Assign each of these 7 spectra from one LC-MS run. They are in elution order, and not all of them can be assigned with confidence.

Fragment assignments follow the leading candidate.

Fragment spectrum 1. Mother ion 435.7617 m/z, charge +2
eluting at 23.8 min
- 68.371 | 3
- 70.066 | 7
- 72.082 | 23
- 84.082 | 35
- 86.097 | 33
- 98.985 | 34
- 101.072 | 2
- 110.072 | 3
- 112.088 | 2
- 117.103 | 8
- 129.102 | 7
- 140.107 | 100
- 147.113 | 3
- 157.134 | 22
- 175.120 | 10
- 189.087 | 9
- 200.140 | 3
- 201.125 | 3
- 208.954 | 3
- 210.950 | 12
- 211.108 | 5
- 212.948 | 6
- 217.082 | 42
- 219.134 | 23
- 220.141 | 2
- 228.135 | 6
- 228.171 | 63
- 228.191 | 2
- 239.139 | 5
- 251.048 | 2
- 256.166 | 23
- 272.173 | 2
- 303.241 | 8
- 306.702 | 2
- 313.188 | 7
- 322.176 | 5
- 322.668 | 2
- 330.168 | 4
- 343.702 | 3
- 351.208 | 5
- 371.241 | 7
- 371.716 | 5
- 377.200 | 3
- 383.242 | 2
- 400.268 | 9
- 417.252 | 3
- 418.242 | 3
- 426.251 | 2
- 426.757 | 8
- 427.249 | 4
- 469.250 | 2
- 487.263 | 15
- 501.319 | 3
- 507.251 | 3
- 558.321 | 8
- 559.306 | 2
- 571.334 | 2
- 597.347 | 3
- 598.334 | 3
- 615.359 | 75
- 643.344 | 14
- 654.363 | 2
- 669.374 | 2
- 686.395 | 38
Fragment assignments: 147.113 -> y1+, 400.268 -> y3+, 501.319 -> y4+, 615.359 -> y6+, 686.395 -> y7+, 343.702 -> y7++, 256.166 -> b2+, 313.188 -> b3+, 129.102 -> y1-H2O+, 383.242 -> y3-NH3+, 597.347 -> y6-H2O+, 598.334 -> y6-NH3+, 669.374 -> y7-NH3+, 239.139 -> b2-NH3+, 157.134 -> a1+, 228.171 -> a2+, 426.757 -> precursor-H2O++, 427.249 -> precursor-NH3++, 70.066 -> immonium P, 84.082 -> immonium K-NH3, 112.088 -> immonium R-NH3
Best hit: K(+56.03)AGGTPRK, high, 85%; or (+56.03)-KAGGTPRK, very low, 5%
The doubt is over which residue is modified.
Formula: C37H67N13O11 | Share of listed intensity explained: 43% | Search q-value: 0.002 | Taxon: Homo sapiens | Neutral mass: 869.509 Da | Order not fixed by the main ion series: P6-R7

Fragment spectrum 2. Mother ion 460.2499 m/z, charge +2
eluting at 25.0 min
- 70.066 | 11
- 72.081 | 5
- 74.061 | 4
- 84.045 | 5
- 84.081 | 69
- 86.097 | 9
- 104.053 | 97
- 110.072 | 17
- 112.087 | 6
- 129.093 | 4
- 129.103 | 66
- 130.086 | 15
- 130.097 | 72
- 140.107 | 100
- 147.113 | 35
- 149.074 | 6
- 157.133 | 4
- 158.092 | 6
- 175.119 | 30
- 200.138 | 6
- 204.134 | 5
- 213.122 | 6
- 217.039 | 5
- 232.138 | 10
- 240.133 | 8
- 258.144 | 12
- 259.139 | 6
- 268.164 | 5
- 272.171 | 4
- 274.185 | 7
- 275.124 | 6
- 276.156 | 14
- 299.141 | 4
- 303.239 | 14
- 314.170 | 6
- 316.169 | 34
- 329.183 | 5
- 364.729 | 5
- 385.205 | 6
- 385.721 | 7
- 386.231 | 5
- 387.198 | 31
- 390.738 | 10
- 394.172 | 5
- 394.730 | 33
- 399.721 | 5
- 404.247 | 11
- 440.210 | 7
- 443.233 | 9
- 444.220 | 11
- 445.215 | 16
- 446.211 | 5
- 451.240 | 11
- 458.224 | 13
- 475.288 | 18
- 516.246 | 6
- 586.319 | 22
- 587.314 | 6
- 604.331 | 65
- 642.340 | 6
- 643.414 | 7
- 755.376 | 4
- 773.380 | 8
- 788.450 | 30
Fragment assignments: 147.113 -> y1+, 276.156 -> y2+, 404.247 -> y3+, 475.288 -> y4+, 604.331 -> y5+, 788.450 -> y6+, 394.730 -> y6++, 316.169 -> b2+, 445.215 -> b3+, 516.246 -> b4+, 773.380 -> b6+, 387.198 -> b6++, 129.103 -> y1-H2O+, 130.086 -> y1-NH3+, 258.144 -> y2-H2O+, 586.319 -> y5-H2O+, 385.721 -> y6-H2O++, 299.141 -> b2-NH3+, 755.376 -> b6-H2O+, 451.240 -> precursor-H2O++, 200.138 -> internal AK, 314.170 -> internal K(+56.03)E, 329.183 -> internal EAK, 458.224 -> internal EAKE, 84.045 -> immonium E-H2O, 84.081 -> immonium K-NH3, 104.053 -> immonium M
Best hit: MK(+56.03)EAKEK, high, 90%
Formula: C39H70N10O13S | Share of listed intensity explained: 60% | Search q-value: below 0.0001 | Taxon: Homo sapiens | Neutral mass: 918.485 Da | Order not fixed by the main ion series: none

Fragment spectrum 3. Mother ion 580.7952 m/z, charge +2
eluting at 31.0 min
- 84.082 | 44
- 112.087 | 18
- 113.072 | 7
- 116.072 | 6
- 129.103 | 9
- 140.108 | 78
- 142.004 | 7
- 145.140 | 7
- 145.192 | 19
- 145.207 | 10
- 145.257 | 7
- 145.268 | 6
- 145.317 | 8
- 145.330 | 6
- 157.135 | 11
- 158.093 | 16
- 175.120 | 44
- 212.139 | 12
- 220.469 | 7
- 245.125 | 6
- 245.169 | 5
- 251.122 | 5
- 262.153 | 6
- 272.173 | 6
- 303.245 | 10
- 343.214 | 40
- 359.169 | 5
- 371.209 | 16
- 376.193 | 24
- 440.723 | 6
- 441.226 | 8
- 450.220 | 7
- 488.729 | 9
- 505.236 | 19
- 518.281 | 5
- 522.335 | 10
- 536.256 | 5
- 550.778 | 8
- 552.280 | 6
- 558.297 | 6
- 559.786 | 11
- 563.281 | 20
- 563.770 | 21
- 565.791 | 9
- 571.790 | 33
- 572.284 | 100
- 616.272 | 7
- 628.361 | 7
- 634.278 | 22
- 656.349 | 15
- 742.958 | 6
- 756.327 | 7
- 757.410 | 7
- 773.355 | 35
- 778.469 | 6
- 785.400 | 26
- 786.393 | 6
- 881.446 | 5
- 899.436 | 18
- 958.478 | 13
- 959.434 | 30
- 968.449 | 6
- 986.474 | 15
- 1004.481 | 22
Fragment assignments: 175.120 -> y1+, 262.153 -> y2+, 376.193 -> y3+, 505.236 -> y4+, 634.278 -> y5+, 488.729 -> y7++, 371.209 -> b2+, 656.349 -> b4+, 785.400 -> b5+, 899.436 -> b6+, 450.220 -> b6++, 986.474 -> b7+, 158.093 -> y1-NH3+, 245.125 -> y2-NH3+, 359.169 -> y3-NH3+, 616.272 -> y5-H2O+, 773.355 -> y6-NH3+, 959.434 -> y7-NH3+, 441.226 -> b6-H2O++, 968.449 -> b7-H2O+, 157.135 -> a1+, 343.214 -> a2+, 628.361 -> a4+, 958.478 -> a7+, 571.790 -> precursor-H2O++, 572.284 -> precursor-NH3++, 112.087 -> immonium R-NH3
Best hit: K(+56.03)WREENSR, high, 85%; or (+56.03)-KWREENSR, very low, 5%
The doubt is over which residue is modified.
Formula: C49H77N17O16 | Share of listed intensity explained: 57% | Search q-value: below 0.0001 | Taxon: Homo sapiens | Neutral mass: 1159.576 Da | Order not fixed by the main ion series: none

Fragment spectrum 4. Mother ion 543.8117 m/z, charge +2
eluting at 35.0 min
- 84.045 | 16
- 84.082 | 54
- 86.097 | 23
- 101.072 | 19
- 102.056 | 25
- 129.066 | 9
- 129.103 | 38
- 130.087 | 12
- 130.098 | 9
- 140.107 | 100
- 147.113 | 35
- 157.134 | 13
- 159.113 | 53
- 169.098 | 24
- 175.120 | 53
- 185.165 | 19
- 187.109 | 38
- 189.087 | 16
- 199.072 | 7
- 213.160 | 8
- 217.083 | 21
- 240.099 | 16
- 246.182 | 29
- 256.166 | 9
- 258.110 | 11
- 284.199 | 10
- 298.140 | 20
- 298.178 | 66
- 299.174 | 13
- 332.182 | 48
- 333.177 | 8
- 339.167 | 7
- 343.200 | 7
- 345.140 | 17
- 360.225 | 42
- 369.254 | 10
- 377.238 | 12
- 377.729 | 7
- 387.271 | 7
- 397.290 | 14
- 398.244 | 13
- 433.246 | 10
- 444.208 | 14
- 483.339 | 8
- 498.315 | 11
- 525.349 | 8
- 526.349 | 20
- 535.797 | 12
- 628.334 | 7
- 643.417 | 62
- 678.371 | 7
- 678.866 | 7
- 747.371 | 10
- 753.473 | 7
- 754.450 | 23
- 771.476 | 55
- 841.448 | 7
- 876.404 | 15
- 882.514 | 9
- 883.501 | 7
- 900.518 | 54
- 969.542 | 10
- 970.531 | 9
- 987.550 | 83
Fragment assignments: 147.113 -> y1+, 246.182 -> y2+, 360.225 -> y3+, 643.417 -> y5+, 771.476 -> y6+, 900.518 -> y7+, 987.550 -> y8+, 187.109 -> b2+, 444.208 -> b4+, 841.448 -> b7+, 129.103 -> y1-H2O+, 130.087 -> y1-NH3+, 343.200 -> y3-NH3+, 754.450 -> y6-NH3+, 377.729 -> y6-NH3++, 882.514 -> y7-H2O+, 969.542 -> y8-H2O+, 970.531 -> y8-NH3+, 169.098 -> b2-H2O+, 298.140 -> b3-H2O+, 159.113 -> a2+, 189.087 -> internal SE-CO, 199.072 -> internal SE-H2O, 217.083 -> internal SE, 240.099 -> internal EQ-H2O, 258.110 -> internal EQ, 284.199 -> internal VK(+56.03), 299.174 -> internal K(+56.03)N, 345.140 -> internal SEQ, 398.244 -> internal VK(+56.03)N, 84.045 -> immonium E-H2O, 84.082 -> immonium K-NH3, 101.072 -> immonium Q, 102.056 -> immonium E
Best hit: VSEQVK(+56.03)NVK, high, 85%
Formula: C47H83N13O16 | Share of listed intensity explained: 62% | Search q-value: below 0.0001 | Taxon: Homo sapiens | Neutral mass: 1085.609 Da | Order not fixed by the main ion series: V5-K6

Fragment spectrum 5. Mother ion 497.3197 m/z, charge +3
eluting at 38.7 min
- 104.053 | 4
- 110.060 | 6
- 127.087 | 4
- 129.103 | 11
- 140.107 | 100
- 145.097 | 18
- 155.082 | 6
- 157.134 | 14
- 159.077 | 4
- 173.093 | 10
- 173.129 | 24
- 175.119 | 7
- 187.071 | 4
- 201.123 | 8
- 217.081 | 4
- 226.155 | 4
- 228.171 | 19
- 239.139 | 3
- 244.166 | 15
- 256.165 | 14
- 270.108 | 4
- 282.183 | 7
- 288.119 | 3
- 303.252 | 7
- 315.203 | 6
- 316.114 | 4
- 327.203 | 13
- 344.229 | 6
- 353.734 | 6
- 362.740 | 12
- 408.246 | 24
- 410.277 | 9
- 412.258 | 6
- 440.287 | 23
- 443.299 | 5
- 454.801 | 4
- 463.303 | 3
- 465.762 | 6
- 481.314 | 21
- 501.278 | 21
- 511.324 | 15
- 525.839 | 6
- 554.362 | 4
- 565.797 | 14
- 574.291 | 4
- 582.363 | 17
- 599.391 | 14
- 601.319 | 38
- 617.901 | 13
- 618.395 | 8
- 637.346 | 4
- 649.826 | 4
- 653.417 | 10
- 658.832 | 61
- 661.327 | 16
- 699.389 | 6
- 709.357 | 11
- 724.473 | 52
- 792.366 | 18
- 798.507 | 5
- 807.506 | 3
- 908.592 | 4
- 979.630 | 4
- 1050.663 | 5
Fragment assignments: no ion series assigned
Best hit: unassigned
Neutral mass: 1488.937 Da

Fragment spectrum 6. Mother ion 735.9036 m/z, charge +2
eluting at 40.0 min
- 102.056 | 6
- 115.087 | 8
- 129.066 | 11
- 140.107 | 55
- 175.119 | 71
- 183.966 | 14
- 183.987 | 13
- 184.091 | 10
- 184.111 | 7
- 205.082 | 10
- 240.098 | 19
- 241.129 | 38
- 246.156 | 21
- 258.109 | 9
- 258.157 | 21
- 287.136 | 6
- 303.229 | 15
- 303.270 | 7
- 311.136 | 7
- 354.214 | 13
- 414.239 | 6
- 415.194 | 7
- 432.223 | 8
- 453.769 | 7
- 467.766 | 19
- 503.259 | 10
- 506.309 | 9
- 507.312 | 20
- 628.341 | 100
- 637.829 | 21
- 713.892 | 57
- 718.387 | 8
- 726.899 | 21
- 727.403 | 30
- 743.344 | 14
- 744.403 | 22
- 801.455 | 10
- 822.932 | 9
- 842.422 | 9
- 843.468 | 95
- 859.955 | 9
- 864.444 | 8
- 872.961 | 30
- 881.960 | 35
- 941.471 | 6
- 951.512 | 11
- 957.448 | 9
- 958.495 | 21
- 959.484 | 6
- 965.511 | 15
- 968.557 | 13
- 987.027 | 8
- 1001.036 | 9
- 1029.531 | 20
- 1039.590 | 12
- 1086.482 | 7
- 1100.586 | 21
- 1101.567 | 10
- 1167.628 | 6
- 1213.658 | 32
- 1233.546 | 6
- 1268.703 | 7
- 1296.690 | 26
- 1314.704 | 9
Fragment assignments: 175.119 -> y1+, 432.223 -> y4+, 503.259 -> y5+, 744.403 -> y7+, 843.468 -> y8+, 958.495 -> y9+, 1029.531 -> y10+, 1100.586 -> y11+, 1213.658 -> y12+, 258.157 -> b2+, 628.341 -> b6+, 727.403 -> b7+, 968.557 -> b9+, 1039.590 -> b10+, 1296.690 -> b13+, 287.136 -> y2-NH3+, 415.194 -> y4-NH3+, 941.471 -> y9-NH3+, 241.129 -> b2-NH3+, 354.214 -> b3-NH3+, 951.512 -> b9-NH3+, 1268.703 -> a13+, 726.899 -> precursor-H2O++, 129.066 -> internal AG, 258.109 -> internal AAD, 102.056 -> immonium E
Best hit: TRLAADVGK(+56.03)AGAER, high, 90%
Formula: C61H107N21O21 | Share of listed intensity explained: 54% | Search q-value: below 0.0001 | Taxon: Homo sapiens | Neutral mass: 1469.793 Da | Order not fixed by the main ion series: T1-R2, G8-K9, G11-E13

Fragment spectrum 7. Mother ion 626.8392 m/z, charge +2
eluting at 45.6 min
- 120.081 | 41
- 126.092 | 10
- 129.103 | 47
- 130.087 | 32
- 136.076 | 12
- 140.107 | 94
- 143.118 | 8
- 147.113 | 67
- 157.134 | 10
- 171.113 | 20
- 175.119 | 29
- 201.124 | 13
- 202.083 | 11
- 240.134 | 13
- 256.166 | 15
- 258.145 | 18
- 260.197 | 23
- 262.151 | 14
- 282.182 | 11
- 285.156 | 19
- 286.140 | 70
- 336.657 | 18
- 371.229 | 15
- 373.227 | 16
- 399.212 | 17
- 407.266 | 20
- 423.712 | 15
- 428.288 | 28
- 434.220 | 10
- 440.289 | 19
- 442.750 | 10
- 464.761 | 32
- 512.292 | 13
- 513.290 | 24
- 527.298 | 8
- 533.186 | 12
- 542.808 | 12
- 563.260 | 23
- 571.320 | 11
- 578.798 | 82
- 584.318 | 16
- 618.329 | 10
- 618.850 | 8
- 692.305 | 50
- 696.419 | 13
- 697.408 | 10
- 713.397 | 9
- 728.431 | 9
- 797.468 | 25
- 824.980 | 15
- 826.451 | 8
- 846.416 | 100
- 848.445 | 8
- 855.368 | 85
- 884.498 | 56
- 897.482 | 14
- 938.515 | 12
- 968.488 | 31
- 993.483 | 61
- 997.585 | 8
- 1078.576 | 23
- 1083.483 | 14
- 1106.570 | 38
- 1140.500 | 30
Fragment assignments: 147.113 -> y1+, 260.197 -> y2+, 407.266 -> y3+, 846.416 -> b7+, 423.712 -> b7++, 993.483 -> b8+, 1106.570 -> b9+, 129.103 -> y1-H2O+, 130.087 -> y1-NH3+, 1078.576 -> a9+, 618.329 -> precursor-NH3++, 120.081 -> immonium F
Best hit: MRAK(+56.03)TSDFLK, very low, 35%
Neutral mass: 1251.664 Da

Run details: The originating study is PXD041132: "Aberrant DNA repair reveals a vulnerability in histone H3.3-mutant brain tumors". Source organism: Homo sapiens. The study asks how pediatric glioma histone H3.3 mutations (K27M, G34R, G34V) affect histone modifications alongside aberrant DNA repair. U2OS cells expressing SNAP-tagged wild-type or mutant H3.3 were extracted, and histone bands were profiled for post-translational modifications by label-free LC-MS/MS, with solvent blanks included. Conditions of this sample: strain: U2OS; material: cells (histone gel bands from total extract). Proteins were digested with trypsin. The instrument was Q Exactive HF, and the fragmentation method was HCD.